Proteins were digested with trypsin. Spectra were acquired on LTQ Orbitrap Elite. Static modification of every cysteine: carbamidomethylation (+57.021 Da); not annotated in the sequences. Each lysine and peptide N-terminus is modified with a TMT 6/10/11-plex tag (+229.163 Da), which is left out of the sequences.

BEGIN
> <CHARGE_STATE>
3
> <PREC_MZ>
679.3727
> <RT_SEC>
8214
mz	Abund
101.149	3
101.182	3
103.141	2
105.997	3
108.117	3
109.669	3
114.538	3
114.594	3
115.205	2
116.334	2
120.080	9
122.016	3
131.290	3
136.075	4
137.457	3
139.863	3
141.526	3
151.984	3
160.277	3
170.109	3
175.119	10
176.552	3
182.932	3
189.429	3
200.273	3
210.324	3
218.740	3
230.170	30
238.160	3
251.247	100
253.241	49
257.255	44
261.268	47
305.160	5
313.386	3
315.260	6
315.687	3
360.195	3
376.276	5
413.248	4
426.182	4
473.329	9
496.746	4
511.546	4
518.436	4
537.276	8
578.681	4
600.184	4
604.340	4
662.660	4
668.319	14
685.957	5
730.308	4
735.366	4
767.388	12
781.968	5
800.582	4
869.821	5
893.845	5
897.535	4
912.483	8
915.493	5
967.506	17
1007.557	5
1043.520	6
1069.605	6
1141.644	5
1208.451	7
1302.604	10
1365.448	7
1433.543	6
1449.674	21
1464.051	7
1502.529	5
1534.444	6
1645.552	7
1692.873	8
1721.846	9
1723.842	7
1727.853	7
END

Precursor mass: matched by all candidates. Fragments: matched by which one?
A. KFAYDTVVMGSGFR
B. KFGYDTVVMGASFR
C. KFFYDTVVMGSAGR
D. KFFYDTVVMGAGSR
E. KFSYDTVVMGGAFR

B, peptide KFGYDTVVMGASFR. Per candidate, the matched b and y ions number 3 for A, 8 for B, 4 for C, 4 for D and 3 for E.

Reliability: 0.99
Assigned peaks:
120.080: immonium F
136.075: immonium Y
175.119: y(1)
230.170: tag ion
305.160: y(2)-NH3
537.276: y(5)
668.319: y(6)
767.388: y(7)
967.506: y(9)
1069.605: b(5)
1302.604: y(12)
1449.674: y(13)